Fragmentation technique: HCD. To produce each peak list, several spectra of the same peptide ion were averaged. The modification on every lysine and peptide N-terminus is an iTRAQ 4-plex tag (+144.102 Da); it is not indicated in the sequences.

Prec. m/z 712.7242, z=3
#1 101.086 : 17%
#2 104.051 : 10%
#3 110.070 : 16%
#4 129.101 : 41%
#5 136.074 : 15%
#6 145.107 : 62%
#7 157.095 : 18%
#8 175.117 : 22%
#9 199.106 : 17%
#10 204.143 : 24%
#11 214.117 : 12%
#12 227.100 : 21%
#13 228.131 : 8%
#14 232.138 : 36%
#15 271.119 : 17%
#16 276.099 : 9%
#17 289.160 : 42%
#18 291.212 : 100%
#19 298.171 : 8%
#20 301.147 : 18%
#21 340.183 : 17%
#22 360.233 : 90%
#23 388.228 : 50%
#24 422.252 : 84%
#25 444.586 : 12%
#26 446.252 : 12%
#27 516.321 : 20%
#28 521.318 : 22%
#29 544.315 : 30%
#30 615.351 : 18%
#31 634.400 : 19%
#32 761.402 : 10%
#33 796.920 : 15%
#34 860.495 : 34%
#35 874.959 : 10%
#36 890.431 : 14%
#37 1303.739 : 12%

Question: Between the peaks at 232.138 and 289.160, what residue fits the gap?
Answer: The gap equals 57.022 and corresponds to glycine (G), which has a residue mass of 57.021.

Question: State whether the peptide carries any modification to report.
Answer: No, none to report.

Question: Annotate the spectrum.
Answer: y1+ = 291.212, y2+ = 422.252, y3+ = 521.318, y4+ = 634.400, y6+ = 860.495, y10+ = 1303.739, y12++ = 761.402, y13++ = 796.920, y15++ = 874.959, b1+ = 232.138, b2+ = 289.160, b3+ = 388.228, b5+ = 544.315, b6+ = 615.351, a1+ = 204.143, a3+ = 360.233, a5+ = 516.321, int GV-CO = 129.101, int GV = 157.095, int PE-CO = 199.106, int GVG = 214.117, int PE = 227.100, int GVA = 228.131, int SMG = 276.099, int PEL = 340.183, imm. M = 104.051, cleaved tag = 145.107

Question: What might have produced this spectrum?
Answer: SGVGVASMGVMRPELVMK, 99%

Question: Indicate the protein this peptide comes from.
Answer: V-type proton ATPase subunit c2 (VHA-c2, P59228), residues 37 to 54; the same sequence is also encoded elsewhere (other genes: 4).

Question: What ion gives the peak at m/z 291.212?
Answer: mz=291.212; ion=y1+; description=the last residue (K), charge 1+

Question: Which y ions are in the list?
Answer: y1, y2, y3, y4, y6, y10, y12, y13 and y15.